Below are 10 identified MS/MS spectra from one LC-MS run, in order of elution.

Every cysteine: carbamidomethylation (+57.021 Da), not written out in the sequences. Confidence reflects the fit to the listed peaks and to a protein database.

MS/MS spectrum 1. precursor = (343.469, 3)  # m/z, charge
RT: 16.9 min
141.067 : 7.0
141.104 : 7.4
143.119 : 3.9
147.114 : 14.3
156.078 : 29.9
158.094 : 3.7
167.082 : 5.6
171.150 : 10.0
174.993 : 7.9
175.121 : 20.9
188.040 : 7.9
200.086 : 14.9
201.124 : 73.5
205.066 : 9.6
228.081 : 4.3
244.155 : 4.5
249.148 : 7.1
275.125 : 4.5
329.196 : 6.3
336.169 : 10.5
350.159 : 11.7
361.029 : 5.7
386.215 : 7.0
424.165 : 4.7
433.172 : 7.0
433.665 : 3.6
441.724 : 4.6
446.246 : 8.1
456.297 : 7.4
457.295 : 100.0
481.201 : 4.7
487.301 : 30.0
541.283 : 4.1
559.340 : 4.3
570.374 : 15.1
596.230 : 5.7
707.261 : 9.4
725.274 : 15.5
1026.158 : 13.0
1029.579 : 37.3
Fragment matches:
  156.08 y1
  350.16 y3
  481.20 y4
  596.23 y5
  725.27 y6
  433.17 b4
  275.13 y2-H2O
  707.26 y6-H2O
Rank 1: VGM(ox)EDMGHH
Confidence: secure, 99%
Alternatives: none
Monoisotopic mass: 1027.3852 Da
Share of listed intensity explained: 16%
Species: Homo sapiens
Measured neutral mass: 1027.385 Da

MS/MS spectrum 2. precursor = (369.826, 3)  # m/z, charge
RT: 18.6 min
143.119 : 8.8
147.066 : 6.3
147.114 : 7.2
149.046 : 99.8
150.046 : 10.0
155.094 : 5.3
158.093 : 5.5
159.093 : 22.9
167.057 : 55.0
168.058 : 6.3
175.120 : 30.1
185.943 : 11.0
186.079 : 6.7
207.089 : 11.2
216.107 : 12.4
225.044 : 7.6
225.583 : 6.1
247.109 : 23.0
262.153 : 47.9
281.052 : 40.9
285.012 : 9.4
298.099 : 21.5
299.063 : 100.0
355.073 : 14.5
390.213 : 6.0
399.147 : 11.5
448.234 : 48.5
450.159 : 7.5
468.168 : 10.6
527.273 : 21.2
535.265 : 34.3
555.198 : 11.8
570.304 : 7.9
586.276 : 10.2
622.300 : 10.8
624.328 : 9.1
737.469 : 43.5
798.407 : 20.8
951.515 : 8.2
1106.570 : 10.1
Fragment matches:
  175.12 y1
  262.15 y2
  448.23 y3
  535.27 y4
  622.30 y5
  298.10 b2
  399.15 b3
  158.09 y1-NH3
  216.11 y3-NH3++
  468.17 b4-H2O
  555.20 b5-H2O
  159.09 Imm-W
Rank 1: HCTSSSWSR
Confidence: secure, 99%
Alternatives: none
Monoisotopic mass: 1106.4563 Da
Share of listed intensity explained: 32%
Species: Homo sapiens
Measured neutral mass: 1106.456 Da

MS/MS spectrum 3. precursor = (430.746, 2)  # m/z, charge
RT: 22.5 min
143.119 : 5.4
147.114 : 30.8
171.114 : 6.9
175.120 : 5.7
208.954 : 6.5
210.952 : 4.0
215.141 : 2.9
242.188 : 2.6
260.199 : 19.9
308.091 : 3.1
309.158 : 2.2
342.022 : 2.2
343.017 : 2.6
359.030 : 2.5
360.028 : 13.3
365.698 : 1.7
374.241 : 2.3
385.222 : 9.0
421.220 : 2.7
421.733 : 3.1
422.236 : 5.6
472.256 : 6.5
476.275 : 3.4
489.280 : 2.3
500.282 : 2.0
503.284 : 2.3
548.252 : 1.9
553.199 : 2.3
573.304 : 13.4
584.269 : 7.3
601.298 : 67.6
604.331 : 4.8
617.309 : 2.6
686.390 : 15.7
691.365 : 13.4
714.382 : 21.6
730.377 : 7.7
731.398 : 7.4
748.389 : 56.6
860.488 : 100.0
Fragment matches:
  147.11 y1
  260.20 y2
  476.28 y4
  385.22 b3
  472.26 b4
  601.30 b5
  714.38 b6
  242.19 y2-H2O
  584.27 b5-NH3
  573.30 a5
  686.39 a6
  422.24 precursor-NH3++
  860.49 precursor
Rank 1: RLDSELK
Confidence: probable, 95%
Alternatives: none
Monoisotopic mass: 859.4763 Da
Share of listed intensity explained: 64%
Measured neutral mass: 859.477 Da
Probable co-eluting peptide: IGSTENLK/2 at m/z 431.24, with b2 171.11, y3 374.24, y4 503.28, y5 604.33, y6 691.37, y7 748.39

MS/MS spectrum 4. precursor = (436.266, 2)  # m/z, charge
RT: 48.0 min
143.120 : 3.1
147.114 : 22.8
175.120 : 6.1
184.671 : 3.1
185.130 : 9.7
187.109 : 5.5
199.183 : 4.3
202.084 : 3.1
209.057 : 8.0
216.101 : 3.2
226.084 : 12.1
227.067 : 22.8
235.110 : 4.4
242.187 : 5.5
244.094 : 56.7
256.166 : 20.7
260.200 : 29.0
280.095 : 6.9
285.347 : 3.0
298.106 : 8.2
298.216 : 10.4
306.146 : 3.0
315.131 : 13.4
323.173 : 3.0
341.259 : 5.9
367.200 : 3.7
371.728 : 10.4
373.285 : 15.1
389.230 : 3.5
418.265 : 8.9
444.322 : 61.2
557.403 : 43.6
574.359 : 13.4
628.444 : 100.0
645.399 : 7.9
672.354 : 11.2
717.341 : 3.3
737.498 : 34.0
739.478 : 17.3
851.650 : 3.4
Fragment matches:
  147.11 y1
  260.20 y2
  373.29 y3
  444.32 y4
  557.40 y5
  628.44 y6
  244.09 b2
  315.13 b3
  242.19 y2-H2O
  739.48 y7-NH3
  226.08 b2-H2O
  227.07 b2-NH3
  298.11 b3-NH3
  216.10 a2
  185.13 int AI
  256.17 int AIA
  298.22 int IAL
Rank 1: DQAIALLK
Confidence: secure, 99%
Alternatives: none
Monoisotopic mass: 870.5175 Da
Share of listed intensity explained: 74%
Species: Homo sapiens
Measured neutral mass: 870.517 Da

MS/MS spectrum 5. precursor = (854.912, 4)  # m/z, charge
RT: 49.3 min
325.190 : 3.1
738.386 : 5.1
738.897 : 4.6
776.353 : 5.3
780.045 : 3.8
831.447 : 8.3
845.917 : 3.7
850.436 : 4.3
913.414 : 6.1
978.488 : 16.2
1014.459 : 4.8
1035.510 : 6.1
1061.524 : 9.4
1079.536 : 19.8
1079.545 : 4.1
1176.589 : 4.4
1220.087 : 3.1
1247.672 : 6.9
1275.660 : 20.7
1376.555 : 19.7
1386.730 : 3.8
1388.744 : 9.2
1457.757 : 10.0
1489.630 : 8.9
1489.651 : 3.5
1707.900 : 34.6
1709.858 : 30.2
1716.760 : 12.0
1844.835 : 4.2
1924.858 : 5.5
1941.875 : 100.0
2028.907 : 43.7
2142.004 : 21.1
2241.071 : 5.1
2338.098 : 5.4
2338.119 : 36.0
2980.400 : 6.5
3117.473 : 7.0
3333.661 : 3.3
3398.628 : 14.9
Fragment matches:
  776.35 y6
  913.41 y7
  1014.46 y8
  1376.56 y11
  1489.63 y12
  1716.76 y14
  1844.84 y15
  1941.88 y16
  2028.91 y17
  2142.00 y18
  2241.07 y19
  2338.10 y20
  780.05 y20+++
  1220.09 y21++
  2980.40 y26
  3117.47 y27
  831.45 b8
  978.49 b9
  1079.54 b10
  1176.59 b11
  1275.66 b12
  1388.74 b13
  738.39 b14++
  1924.86 y16-NH3
  1061.52 b10-H2O
  1457.76 b14-H2O
  1247.67 a12
Rank 1: VSIHSLGHM(ox)TPVLSPQNLLSCDTHQQQGCR
Confidence: secure, 99%
Alternatives: none
Monoisotopic mass: 3415.6184 Da
Share of listed intensity explained: 71%
Species: Homo sapiens
Measured neutral mass: 3415.619 Da

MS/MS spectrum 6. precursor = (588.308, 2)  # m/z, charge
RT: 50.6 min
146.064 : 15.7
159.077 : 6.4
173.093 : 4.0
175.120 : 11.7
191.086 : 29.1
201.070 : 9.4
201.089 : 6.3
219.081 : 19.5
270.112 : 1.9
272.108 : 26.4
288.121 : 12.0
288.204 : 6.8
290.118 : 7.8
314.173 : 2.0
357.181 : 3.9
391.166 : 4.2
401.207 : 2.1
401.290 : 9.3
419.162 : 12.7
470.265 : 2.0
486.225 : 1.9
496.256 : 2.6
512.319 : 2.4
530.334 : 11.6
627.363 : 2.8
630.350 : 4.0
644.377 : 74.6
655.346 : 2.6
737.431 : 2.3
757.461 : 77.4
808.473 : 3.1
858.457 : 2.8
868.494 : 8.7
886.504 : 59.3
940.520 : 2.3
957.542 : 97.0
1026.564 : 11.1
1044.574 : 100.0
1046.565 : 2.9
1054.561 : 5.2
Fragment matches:
  175.12 y1
  288.20 y2
  401.29 y3
  530.33 y4
  644.38 y5
  757.46 y6
  886.50 y7
  957.54 y8
  1044.57 y9
  219.08 b2
  290.12 b3
  419.16 b4
  512.32 y4-H2O
  868.49 y7-H2O
  940.52 y8-NH3
  470.27 y8-H2O++
  1026.56 y9-H2O
  201.07 b2-H2O
  272.11 b3-H2O
  191.09 a2
  391.17 a4
  159.08 int SA
  173.09 int AE-CO
  201.09 int AE
  270.11 int SAE-H2O
  288.12 int SAE
  314.17 int AEI
  357.18 int EIN
  401.21 int SAEI
  486.23 int EINE
Rank 1: MSAEINEIIR
Confidence: secure, 99%
Alternatives: none
Monoisotopic mass: 1174.6016 Da
Share of listed intensity explained: 93%
Species: Homo sapiens
Measured neutral mass: 1174.601 Da
Probable co-eluting peptide: KGVNLPGAAVDLPAVSEK/3 at m/z 589.00, with y6 630.35, b8 737.43, b9 808.47, y8 858.46

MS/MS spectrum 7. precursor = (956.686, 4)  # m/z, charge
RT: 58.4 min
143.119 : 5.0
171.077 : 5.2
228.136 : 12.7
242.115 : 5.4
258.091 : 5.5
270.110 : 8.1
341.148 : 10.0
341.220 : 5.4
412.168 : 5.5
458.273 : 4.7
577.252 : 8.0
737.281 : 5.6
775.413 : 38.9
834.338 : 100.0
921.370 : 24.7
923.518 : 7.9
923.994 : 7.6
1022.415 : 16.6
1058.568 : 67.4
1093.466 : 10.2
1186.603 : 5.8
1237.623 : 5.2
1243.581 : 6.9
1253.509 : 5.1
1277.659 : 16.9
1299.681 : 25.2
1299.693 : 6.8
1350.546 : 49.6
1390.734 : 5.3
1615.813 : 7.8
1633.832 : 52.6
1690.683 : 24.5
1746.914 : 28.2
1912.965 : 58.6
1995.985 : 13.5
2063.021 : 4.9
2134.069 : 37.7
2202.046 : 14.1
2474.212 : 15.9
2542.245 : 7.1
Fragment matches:
  577.25 y6
  737.28 y7
  834.34 y8
  921.37 y9
  1022.42 y10
  1093.47 y11
  1253.51 y12
  1350.55 y13
  1690.68 y17
  1277.66 b12
  1390.73 b13
  1633.83 b15
  1746.91 b16
  2063.02 b19
  2134.07 b20
  2474.21 b24
  1237.62 b24++
  1615.81 b15-H2O
  228.14 int IN
  258.09 int PC
  270.11 int PGD
  341.15 int APGD
Rank 1: LSAHTHTLSLTDINELVCGAPGDAPCATSPCGGAGCR
Confidence: probable, 90%
Alternatives: none
Monoisotopic mass: 3822.7182 Da
Share of listed intensity explained: 61%
Species: Homo sapiens
Measured neutral mass: 3822.715 Da

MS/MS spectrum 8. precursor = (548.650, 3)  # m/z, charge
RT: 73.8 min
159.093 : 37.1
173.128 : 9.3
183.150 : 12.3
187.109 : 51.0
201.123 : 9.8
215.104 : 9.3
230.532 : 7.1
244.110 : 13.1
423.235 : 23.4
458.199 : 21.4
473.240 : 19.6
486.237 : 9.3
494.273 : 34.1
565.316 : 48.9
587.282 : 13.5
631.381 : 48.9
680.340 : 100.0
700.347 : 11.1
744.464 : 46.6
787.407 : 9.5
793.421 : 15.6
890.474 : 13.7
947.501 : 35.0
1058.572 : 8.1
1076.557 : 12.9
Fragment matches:
  631.38 y6
  744.46 y7
  201.12 b2
  787.41 b7
  173.13 a2
Rank 1: VTPIFDNIISQGVLK
Confidence: probable, 90%
Alternatives: none
Monoisotopic mass: 1642.9294 Da
Share of listed intensity explained: 20%
Species: Homo sapiens
Measured neutral mass: 1642.928 Da
Probable co-eluting peptide: DVWGIEGPIDAAFTR/3 at m/z 549.61, with b2 215.10, y3 423.24, y4 494.27, y6 680.34, y7 793.42, y8 890.47, y9 947.50

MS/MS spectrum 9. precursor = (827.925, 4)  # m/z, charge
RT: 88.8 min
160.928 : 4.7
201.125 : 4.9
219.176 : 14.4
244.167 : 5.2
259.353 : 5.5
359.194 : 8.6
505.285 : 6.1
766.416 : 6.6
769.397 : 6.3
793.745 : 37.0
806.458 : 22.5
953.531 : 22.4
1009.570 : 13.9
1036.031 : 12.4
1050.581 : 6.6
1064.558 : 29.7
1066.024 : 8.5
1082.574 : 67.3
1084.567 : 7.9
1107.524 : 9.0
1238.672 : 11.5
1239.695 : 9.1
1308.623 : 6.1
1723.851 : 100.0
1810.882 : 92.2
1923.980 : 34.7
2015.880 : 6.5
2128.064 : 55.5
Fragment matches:
  359.19 y3
  1107.52 y8
  1723.85 y14
  1810.88 y15
  1923.98 y16
  1036.03 y17++
  2128.06 y18
  806.46 b6
  953.53 b7
  1082.57 b8
  1238.67 b10
  1064.56 b8-H2O
  201.13 int LS
Rank 1: FRIFELFEVGFLSPATFTVYEYHRPDK
Confidence: probable, 90%
Alternatives: none
Monoisotopic mass: 3307.6706 Da
Share of listed intensity explained: 77%
Species: Homo sapiens
Measured neutral mass: 3307.671 Da

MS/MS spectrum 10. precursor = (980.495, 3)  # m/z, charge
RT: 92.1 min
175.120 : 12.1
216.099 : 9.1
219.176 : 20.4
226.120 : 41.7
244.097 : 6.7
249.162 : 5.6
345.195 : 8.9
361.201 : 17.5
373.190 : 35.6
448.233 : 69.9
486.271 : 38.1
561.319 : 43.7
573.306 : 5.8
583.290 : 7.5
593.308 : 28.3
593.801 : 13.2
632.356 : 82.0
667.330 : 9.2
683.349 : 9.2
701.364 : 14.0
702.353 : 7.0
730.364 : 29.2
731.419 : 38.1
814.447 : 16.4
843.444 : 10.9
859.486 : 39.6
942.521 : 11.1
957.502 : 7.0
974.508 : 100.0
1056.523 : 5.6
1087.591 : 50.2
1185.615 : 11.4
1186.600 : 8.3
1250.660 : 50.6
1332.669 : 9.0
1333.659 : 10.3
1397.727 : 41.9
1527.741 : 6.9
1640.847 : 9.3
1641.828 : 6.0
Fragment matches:
  175.12 y1
  361.20 y2
  448.23 y3
  561.32 y4
  632.36 y5
  731.42 y6
  859.49 y7
  974.51 y8
  1087.59 y9
  1250.66 y10
  1397.73 y11
  583.29 b5
  730.36 b6
  843.44 b7
  1332.67 y22-NH3++
  216.10 int SQ
  226.12 int PQ
  373.19 int PQF
  486.27 int PQFI
  573.31 int PQFIS
  701.36 int PQFISQ
Rank 1: (pyro)-QFVPQFISQLQNEFYLDQVALSWR
Confidence: secure, 98%
Alternatives: none
Monoisotopic mass: 2938.4654 Da
Share of listed intensity explained: 79%
Species: Homo sapiens
Measured neutral mass: 2938.463 Da

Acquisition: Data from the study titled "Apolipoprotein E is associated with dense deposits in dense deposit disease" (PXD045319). Biological source: Homo sapiens. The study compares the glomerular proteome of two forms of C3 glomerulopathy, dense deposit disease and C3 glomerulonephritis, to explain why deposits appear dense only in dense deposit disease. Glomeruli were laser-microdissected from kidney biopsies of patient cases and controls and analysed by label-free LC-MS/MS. The sample was digested using trypsin.